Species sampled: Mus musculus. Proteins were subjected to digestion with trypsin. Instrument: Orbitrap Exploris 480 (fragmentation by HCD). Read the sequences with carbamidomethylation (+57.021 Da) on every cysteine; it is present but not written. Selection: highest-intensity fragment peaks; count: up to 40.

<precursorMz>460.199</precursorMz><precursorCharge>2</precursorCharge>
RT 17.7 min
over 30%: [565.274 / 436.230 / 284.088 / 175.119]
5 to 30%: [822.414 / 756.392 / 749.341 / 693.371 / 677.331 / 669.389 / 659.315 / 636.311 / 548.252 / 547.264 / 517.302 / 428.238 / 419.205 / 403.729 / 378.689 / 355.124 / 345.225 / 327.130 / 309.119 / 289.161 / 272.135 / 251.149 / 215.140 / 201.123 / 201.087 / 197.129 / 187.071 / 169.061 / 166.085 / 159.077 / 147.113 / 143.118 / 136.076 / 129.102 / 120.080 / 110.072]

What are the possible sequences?
  (pyro)-QGDAEFNR (confidence 99%)

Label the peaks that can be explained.
y1 +R = 175.119, y2 +N = 289.161, y3 +F = 436.230, y4 +E = 565.274, y5 +A = 636.311, b2 +(pyro)-QG = 169.061, b3 +D = 284.088, b4 +A = 355.124, y2-NH3 = 272.135, y3-NH3 = 419.205, y4-H2O = 547.264, y4-NH3 = 548.252, a4 = 327.130, internal-DA-CO = 159.077, internal-DA = 187.071, internal-AE = 201.087, imm(F) = 120.080

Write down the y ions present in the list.
y1, y2, y3, y4 and y5.